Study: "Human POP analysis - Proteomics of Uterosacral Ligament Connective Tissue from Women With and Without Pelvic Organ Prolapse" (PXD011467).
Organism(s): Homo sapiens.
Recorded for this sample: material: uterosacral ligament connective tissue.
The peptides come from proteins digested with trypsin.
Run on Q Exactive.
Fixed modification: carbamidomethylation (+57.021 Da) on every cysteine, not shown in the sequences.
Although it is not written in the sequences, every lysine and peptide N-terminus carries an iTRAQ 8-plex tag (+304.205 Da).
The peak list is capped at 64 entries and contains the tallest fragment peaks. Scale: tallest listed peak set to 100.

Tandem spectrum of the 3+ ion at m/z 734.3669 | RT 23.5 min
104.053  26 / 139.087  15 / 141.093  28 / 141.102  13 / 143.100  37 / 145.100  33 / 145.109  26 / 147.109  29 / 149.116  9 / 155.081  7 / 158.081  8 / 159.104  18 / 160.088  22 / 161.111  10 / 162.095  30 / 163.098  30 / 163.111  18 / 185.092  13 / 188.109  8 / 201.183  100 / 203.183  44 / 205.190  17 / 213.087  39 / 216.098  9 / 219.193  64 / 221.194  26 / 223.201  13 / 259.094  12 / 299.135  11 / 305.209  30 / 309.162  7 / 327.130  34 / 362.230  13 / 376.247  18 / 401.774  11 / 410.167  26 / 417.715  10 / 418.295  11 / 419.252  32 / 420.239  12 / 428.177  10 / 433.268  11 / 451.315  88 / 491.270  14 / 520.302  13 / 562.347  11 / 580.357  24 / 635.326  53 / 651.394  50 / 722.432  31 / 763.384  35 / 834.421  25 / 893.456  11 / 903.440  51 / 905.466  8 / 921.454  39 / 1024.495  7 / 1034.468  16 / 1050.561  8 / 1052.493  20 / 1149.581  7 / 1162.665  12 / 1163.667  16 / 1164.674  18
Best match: NTDQASMPDNTAAQ(deam)K (0.99)
Modifications: deamidation on Q14 | Molecular formula: C76[13C]14H149N25[15N]2O34S | Precursor error: -4.7 ppm | Bond coverage: 11 of 14 | Precursor neutral mass: 2200.079 Da | Residues the ladder does not order: P8-T11
Matched peaks:
104.053  Imm-M
305.209  cleaved tag
327.130  int PDN
419.252  b1
428.177  int PDNT
451.315  y1
520.302  b2
562.347  y2-H2O
580.357  y2
635.326  b3
651.394  y3
722.432  y4
763.384  b4
834.421  b5
893.456  a6
903.440  b6-H2O
921.454  b6
1024.495  a7
1052.493  b7